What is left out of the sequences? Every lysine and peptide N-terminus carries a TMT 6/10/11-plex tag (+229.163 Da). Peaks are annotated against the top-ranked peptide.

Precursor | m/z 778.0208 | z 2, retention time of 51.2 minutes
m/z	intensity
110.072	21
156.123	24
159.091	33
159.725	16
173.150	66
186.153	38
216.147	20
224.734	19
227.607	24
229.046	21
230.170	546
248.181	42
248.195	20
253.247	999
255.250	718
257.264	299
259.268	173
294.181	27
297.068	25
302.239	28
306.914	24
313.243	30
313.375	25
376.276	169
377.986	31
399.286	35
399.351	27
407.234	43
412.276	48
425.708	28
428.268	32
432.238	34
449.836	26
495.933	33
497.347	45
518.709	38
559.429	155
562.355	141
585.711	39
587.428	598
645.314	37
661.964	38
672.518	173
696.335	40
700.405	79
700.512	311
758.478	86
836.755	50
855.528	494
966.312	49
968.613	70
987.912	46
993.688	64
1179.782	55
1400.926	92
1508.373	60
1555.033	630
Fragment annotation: 1555.03 (prec), 587.43 (b1), 230.17 (intact tag), 855.53 (y5), 700.51 (b2), 672.52 (a2), 376.28 (y1), 559.43 (a1), 562.36 (y2), 758.48 (y4), 968.61 (y6), 993.69 (b5), 497.35 (b5++), 159.09 (immonium W), 428.27 (y5++), 294.18 (internal PPV)
Putative peptide: KLPPVWK - 95%
Mods: only the fixed ones
Calculated mass: 1554.0266 Da
Mass error: +0.3 ppm
Matched intensity: 50%
Cleavages seen: 5 of 6
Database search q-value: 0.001
Observed mass: 1554.027 Da
Order not shown by the fragments: P4-V5

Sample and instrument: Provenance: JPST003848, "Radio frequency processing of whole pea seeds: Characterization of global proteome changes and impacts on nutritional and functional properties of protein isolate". The biological material was derived from Lathyrus oleraceus subsp. oleraceus. The digestion used trypsin. Instrument used: Q Exactive.